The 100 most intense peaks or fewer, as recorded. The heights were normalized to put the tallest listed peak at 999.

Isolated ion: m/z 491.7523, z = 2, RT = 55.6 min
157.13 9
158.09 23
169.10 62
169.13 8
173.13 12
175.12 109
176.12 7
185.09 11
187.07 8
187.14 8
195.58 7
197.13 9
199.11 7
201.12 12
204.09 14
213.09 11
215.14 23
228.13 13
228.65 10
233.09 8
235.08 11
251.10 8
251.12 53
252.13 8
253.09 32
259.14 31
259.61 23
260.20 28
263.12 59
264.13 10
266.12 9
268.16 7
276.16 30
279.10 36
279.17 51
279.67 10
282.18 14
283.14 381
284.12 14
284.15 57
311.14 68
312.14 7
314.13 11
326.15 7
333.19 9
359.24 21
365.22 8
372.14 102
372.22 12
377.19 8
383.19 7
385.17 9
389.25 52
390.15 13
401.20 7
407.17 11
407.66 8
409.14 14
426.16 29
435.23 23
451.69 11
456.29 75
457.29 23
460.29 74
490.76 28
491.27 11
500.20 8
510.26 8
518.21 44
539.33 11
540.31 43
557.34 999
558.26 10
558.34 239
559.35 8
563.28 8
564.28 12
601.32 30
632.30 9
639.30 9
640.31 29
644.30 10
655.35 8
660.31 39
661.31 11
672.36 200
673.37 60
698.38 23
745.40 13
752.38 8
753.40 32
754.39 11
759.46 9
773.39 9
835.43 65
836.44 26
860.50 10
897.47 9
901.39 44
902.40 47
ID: FYDPALTR - 99%
Molecular formula: C46H67N11O13; Matched intensity: 69%; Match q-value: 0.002; Order not shown by the fragments: none
Assigned peaks: y1 = 175.12 | y2 = 276.16 | y3 = 389.25 | y4 = 460.29 | y5 = 557.34 | y5^2 = 279.17 | y6 = 672.36 | y7 = 835.43 | b2 = 311.14 | b3 = 426.16 | y1-NH3 = 158.09 | y2-NH3 = 259.14 | y3-NH3 = 372.22 | y5-H2O = 539.33 | y5-NH3 = 540.31 | a2 = 283.14 | int PA = 169.10 | int DP-CO = 185.09 | int LT-CO = 187.14 | int LT-H2O = 197.13 | int DP = 213.09 | int LT = 215.14 | int YD-CO = 251.10 | int YD = 279.10 | int PAL = 282.18 | y1 isotope = 176.12 | y5^2 isotope = 279.67 | a2 isotope = 284.15 | b2 isotope = 312.14 | y5 isotope = 558.34 | y5 2nd isotope = 559.35 | y6 isotope = 673.37 | y7 isotope = 836.44

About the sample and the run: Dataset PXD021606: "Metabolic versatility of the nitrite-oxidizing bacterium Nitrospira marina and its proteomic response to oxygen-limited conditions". In terms of species, the sample is from Nitrospira marina Nb-295. Experimental condition: strain: Nb-295; material: cells. Digestion was done with trypsin. Spectrometer: Q Exactive.